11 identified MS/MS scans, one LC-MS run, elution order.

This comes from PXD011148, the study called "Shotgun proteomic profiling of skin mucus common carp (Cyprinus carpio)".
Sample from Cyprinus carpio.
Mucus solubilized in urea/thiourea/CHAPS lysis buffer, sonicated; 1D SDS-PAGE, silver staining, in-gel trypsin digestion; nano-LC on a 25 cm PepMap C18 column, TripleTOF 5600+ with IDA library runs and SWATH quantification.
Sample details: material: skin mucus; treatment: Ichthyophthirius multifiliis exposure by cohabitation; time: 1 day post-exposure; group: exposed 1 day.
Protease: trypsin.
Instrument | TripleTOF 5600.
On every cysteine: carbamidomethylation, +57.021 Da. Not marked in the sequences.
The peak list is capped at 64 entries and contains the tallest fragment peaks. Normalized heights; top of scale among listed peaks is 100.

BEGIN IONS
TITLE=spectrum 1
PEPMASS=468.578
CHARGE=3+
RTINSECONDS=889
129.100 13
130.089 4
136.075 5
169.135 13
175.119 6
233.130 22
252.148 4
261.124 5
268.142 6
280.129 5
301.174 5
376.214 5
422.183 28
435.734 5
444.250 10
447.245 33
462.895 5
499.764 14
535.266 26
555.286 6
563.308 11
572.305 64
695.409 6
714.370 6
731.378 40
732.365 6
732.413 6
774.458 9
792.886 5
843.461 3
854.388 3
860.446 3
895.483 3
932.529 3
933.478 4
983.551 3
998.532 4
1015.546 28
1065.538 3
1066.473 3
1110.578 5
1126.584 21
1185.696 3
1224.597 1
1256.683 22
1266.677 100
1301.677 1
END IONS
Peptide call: M(+15.99)LQQRPVLSCR
Assignment confidence: 99%
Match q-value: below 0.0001
Peaks accounted for: 175.12 = y1 | 233.13 = a2 | 261.12 = b2 | 268.14 = y4(2+) | 422.18 = y3 | 435.73 = y7-NH3(2+) | 444.25 = y7(2+) | 447.25 = p-CH4SO(3+) | 499.76 = y8-NH3(2+) | 535.27 = y4 | 563.31 = y9-H2O(2+) | 572.31 = y9(2+) | 714.37 = y6-NH3 | 731.38 = y6 | 998.53 = y8-NH3 | 1015.55 = y8 | 1126.58 = y9-NH3 | 1256.68 = y10

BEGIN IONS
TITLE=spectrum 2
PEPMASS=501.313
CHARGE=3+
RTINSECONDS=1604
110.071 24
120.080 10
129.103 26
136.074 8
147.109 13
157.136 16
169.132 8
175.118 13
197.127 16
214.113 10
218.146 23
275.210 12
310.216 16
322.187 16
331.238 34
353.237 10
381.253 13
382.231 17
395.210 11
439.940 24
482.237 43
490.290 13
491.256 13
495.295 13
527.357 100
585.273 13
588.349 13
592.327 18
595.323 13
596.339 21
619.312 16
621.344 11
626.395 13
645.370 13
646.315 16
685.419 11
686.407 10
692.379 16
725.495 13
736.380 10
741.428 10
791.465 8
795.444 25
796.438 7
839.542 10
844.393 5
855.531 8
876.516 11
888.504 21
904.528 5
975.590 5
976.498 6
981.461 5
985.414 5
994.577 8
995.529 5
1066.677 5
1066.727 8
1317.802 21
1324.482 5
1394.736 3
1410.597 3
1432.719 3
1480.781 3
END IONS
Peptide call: AIHNKVNVVPVIAK
Assignment confidence: 99%
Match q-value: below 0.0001
Peaks accounted for: 110.07 = imm(H) | 129.10 = y1-H2O | 157.14 = a2 | 218.15 = y2 | 310.22 = int. PVI | 322.19 = b3 | 331.24 = y3 | 381.25 = int. PVIA | 439.94 = y12(3+) | 527.36 = y5 | 725.50 = y7 | 839.54 = y8 | 876.52 = b8 | 975.59 = b9 | 1066.68 = y10 | 1317.80 = y12

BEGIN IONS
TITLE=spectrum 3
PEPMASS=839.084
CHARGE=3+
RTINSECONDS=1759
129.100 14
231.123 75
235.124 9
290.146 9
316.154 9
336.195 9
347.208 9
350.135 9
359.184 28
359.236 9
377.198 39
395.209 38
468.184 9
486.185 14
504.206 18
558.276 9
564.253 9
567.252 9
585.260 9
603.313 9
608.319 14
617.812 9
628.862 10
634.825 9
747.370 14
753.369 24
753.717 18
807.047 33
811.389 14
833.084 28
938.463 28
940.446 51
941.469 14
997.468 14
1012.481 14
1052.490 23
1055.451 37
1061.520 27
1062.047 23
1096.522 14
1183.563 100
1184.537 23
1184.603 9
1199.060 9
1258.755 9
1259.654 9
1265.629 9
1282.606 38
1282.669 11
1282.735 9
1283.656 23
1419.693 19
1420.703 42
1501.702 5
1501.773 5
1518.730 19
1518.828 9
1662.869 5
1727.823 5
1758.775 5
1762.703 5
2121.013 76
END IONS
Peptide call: EKHPGSFDVVHVKDSTGNSFATR
Assignment confidence: 90%
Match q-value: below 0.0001
Peaks accounted for: 347.21 = y3 | 350.14 = int. SFD | 377.20 = b3-H2O | 395.21 = b3 | 504.21 = int. PGSFD | 753.37 = y21(3+) | 833.08 = p-H2O(3+) | 940.45 = y9 | 997.47 = b9 | 1012.48 = y19(2+) | 1052.49 = y20-NH3(2+) | 1055.45 = y10 | 1096.52 = b10 | 1183.56 = y11 | 1184.60 = y22-H2O(2+) | 1265.63 = y12-NH3 | 1419.69 = y13 | 1501.70 = y14-NH3 | 1518.73 = y14 | 2121.01 = y20

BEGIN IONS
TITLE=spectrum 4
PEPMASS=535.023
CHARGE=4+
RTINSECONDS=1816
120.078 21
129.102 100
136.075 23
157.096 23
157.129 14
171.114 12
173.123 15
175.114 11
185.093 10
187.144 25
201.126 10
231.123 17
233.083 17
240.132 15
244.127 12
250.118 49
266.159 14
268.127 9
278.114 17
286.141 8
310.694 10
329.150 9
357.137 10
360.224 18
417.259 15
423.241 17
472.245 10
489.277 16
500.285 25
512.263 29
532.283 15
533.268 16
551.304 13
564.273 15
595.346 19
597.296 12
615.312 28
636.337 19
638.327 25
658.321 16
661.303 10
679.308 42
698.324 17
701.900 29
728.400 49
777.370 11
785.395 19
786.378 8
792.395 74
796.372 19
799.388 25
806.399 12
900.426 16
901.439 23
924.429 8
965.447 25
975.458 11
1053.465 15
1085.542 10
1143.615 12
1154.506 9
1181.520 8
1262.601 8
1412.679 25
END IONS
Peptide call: SPTIKPTPDGSKEYFEKVN
Assignment confidence: 90%
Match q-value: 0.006
Peaks accounted for: 120.08 = imm(F) | 136.08 = imm(Y) | 157.10 = a2 | 185.09 = b2 | 268.13 = b3-H2O | 286.14 = b3 | 360.22 = y3 | 472.25 = y4-NH3 | 532.28 = b11-H2O(2+) | 636.34 = y5 | 658.32 = y11(2+) | 698.32 = y12-NH3(2+) | 799.39 = y6 | 1412.68 = y12

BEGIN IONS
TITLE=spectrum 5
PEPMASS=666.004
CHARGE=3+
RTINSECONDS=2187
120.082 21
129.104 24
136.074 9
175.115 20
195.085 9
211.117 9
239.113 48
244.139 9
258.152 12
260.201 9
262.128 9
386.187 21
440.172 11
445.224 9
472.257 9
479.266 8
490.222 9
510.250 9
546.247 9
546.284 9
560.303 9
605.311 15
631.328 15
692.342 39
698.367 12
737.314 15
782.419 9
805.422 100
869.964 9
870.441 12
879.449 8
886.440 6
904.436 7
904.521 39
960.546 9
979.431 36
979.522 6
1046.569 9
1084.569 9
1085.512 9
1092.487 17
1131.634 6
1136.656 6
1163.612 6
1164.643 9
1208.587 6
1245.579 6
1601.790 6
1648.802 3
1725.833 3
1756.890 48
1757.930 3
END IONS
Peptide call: VENHEGAQNLVISDTELK
Assignment confidence: 90%
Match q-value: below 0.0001
Peaks accounted for: 260.20 = y2 | 490.22 = b9(2+) | 605.31 = y5 | 692.34 = y6 | 737.31 = b7 | 805.42 = y7 | 979.43 = b9 | 1092.49 = b10 | 1131.63 = y10

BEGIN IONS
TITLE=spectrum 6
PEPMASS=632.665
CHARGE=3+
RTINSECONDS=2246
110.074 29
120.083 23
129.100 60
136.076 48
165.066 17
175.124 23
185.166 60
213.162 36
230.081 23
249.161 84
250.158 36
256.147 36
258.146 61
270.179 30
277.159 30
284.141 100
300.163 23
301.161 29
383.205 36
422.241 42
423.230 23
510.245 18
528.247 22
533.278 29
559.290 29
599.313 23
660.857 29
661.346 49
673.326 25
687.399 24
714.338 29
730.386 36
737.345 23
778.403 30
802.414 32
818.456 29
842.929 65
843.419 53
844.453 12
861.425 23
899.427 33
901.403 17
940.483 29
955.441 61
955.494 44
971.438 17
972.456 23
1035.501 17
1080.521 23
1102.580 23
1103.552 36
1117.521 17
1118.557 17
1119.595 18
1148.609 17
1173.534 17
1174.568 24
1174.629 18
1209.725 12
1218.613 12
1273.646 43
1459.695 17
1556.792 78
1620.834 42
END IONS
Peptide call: VIGAPWVAYHDKHFAGK
Assignment confidence: 90%
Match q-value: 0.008
Peaks accounted for: 110.07 = imm(H) | 120.08 = imm(F) | 136.08 = imm(Y) | 185.17 = a2 | 213.16 = b2 | 258.15 = y3-NH3 | 270.18 = b3 | 383.21 = int. PWV | 422.24 = y4 | 559.29 = y5 | 687.40 = y6 | 778.40 = y13(2+) | 802.41 = y7

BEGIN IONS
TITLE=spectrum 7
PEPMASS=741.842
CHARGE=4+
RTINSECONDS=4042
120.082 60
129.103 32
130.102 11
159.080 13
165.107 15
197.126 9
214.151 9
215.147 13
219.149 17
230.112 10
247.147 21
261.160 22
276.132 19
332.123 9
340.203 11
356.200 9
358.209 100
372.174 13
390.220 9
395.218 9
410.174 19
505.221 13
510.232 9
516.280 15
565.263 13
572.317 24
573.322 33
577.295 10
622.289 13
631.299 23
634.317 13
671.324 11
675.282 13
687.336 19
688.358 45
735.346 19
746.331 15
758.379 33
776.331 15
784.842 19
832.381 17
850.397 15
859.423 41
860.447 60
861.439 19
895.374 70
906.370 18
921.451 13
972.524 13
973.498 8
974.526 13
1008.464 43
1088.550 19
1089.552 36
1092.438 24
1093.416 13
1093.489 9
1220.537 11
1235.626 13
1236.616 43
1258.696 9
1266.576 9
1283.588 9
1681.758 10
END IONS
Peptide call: SADTGKDYGIFQINSFKWCDDGTPGGK
Assignment confidence: 99%
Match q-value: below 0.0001
Peaks accounted for: 120.08 = imm(F) | 129.10 = y1-H2O | 261.16 = y3 | 358.21 = y4 | 516.28 = y6 | 631.30 = y7 | 675.28 = b7 | 746.33 = y8 | 776.33 = y14-NH3(2+) | 784.84 = y14(2+) | 832.38 = y15-H2O(2+) | 895.37 = b9 | 906.37 = y9 | 1008.46 = b10 | 1092.44 = y10 | 1220.54 = y11 | 1266.58 = b12-NH3 | 1283.59 = b12 | 1681.76 = y15

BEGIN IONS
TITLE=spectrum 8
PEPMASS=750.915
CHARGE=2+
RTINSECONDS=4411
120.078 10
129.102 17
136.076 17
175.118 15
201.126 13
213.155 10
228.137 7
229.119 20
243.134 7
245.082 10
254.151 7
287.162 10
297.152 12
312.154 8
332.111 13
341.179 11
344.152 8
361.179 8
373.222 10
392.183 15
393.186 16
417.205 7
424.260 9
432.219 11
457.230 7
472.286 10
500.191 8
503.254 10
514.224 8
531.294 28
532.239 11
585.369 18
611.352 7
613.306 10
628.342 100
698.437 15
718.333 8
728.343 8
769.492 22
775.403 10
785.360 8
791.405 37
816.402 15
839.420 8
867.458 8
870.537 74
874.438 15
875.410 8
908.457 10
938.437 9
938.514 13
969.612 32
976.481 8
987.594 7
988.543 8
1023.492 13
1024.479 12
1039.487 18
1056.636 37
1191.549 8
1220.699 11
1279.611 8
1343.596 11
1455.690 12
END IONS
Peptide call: SDELSVTALIVTPR
Assignment confidence: 99%
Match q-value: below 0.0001
Peaks accounted for: 175.12 = y1 | 332.11 = b3 | 373.22 = y3 | 472.29 = y4 | 585.37 = y5 | 769.49 = y7 | 785.36 = b8-H2O | 870.54 = y8 | 969.61 = y9 | 1056.64 = y10

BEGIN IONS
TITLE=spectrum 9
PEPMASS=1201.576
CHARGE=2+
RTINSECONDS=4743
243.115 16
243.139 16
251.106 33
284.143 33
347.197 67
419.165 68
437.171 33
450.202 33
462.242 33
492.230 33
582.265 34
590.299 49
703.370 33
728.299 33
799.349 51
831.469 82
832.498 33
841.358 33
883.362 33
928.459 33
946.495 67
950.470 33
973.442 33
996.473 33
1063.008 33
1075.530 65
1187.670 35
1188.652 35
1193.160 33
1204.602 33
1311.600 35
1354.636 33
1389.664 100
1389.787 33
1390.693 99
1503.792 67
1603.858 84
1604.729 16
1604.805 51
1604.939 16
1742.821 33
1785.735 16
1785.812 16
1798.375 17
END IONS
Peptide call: DYSAYQATISDLQDKIQDATR
Assignment confidence: 90%
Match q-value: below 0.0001
Peaks accounted for: 251.11 = a2 | 347.20 = y3 | 437.17 = b4 | 450.20 = int. SAYQ | 590.30 = y5 | 703.37 = y6 | 728.30 = b6 | 831.47 = y7 | 883.36 = b8-NH3 | 946.50 = y8 | 1603.86 = y14

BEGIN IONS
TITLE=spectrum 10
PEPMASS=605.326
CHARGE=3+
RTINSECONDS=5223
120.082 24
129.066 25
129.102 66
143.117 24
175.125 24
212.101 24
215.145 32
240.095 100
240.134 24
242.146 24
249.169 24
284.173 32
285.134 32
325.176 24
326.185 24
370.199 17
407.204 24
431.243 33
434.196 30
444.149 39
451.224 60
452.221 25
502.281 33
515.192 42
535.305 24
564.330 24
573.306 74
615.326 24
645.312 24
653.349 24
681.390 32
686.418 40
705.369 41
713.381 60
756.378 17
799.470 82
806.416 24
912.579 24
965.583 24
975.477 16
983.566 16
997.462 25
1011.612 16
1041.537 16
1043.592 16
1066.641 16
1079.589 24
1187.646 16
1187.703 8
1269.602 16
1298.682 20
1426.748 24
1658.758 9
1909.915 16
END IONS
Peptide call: (+42.01)-SQIQQGM(+15.99)ALLIAAFHK
Assignment confidence: 90%
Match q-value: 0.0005
Peaks accounted for: 120.08 = imm(F) | 129.10 = y1-H2O | 240.10 = b2-H2O | 284.17 = y2 | 431.24 = y3 | 502.28 = y4 | 573.31 = y5 | 799.47 = y7 | 912.58 = y8 | 997.46 = b9-H2O | 1066.64 = y10-CH4SO | 1187.65 = y11 | 1298.68 = y12-NH3 | 1426.75 = y13-NH3

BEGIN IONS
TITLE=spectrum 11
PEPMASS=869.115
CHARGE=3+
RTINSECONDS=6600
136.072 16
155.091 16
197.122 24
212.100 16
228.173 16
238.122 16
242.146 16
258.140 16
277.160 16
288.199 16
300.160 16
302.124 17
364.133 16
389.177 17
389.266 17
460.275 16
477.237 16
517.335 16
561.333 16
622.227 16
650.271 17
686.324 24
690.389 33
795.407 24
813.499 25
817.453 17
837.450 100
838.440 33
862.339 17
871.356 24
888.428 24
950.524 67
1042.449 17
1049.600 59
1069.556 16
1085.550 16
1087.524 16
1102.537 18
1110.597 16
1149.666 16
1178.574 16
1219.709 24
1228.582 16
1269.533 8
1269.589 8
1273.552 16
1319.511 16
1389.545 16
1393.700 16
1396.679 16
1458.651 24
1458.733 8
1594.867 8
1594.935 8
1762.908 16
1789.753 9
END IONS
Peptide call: VKEDAEDQTAADLAVVLFETATLR
Assignment confidence: 90%
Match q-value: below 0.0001
Peaks accounted for: 228.17 = b2 | 288.20 = y2 | 561.33 = y5 | 690.39 = y6 | 837.45 = y7 | 950.52 = y8 | 1049.60 = y9 | 1219.71 = y11 | 1273.55 = b12